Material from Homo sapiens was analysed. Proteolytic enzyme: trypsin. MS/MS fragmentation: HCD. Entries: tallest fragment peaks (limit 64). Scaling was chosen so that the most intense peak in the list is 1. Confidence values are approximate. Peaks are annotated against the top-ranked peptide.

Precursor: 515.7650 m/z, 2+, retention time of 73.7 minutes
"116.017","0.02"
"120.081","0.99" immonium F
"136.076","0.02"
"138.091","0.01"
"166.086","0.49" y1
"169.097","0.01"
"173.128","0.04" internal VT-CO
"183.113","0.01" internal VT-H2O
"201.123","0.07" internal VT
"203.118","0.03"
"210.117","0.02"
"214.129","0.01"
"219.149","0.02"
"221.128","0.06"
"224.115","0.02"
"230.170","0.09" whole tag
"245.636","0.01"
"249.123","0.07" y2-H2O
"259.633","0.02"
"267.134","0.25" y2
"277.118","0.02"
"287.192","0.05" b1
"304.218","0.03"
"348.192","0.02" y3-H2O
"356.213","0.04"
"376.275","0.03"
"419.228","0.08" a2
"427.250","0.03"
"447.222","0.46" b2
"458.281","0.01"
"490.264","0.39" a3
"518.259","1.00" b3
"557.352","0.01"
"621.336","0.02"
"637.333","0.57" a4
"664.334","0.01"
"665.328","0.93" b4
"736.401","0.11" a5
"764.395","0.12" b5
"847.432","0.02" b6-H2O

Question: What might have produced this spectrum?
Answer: [TMT6plex]-GC[Carbamidomethyl]AFVTF
Chance of being right: 99%

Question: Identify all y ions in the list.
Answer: y1 and y2.